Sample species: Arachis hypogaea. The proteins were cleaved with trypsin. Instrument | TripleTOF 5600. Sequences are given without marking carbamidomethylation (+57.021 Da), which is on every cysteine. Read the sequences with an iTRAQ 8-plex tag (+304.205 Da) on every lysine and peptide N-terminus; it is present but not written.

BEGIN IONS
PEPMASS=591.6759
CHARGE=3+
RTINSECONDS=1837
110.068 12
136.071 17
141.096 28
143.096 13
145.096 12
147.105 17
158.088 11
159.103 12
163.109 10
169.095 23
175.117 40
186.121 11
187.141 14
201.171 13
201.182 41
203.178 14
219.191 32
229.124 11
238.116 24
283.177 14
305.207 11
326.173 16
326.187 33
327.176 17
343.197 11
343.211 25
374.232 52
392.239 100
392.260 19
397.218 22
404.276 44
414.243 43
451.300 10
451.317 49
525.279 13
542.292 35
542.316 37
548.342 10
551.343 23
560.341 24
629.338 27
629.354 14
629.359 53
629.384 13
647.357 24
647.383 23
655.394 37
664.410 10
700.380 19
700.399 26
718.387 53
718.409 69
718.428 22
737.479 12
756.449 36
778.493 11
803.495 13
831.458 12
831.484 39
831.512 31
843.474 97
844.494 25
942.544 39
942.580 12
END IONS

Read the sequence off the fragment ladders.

Precursor neutral mass is 1772.006 Da (m/z 591.6759, charge state 3+).

y series, read from the C-terminus, beginning at water plus a proton (19.018):
y1 175.117: +156.099 = R
y3 343.211: +168.094 = a gap that could be A + P
y4 414.243: +71.032 = A
y6 655.394: +241.151 = a gap that could be L/I + Q
y7 756.449: +101.055 = T
y8 843.474: +87.025 = S
y9 942.544: +99.070 = V
Step from the final y ion to the whole peptide (MH+): 830.47 = an unread stretch

b series from the N-terminal end, starting value H+ (1.007):
b1 392.239: +391.232 = S with the terminal +304.21
b3 560.341: +168.102 = a gap that could be A + P
b4 647.357: +87.016 = S
b5 718.409: +71.052 = A
b6 831.484: +113.075 = L/I

Together the steps give S[168.102 Da]SALVST[241.151 Da]A[168.094 Da]R, with each open stretch written as its mass. Read L as L or I.

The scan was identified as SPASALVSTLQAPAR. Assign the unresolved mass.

168.102: PA, 168.090 by calculation
241.151: LQ, 241.143 by calculation
168.094: PA, 168.090 by calculation
Whole peptide: calculated 1772.010 Da, measured 1772.006.

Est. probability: 99%
Peaks accounted for: y(1) +R at 175.117; y(3) +PA at 343.211; y(4) +A at 414.243; y(6) +LQ at 655.394; y(7) +T at 756.449; y(8) +S at 843.474; y(9) +V at 942.544; b(1) +S at 392.239; b(3) +PA at 560.341; b(4) +S at 647.357; b(5) +A at 718.409; b(6) +L at 831.484; y(3)-NH3 at 326.187; y(4)-NH3 at 397.218; y(5)-NH3 at 525.279; b(3)-H2O at 542.316; b(4)-H2O at 629.354; b(5)-H2O at 700.399; a(6) at 803.495; internal TLQ at 343.197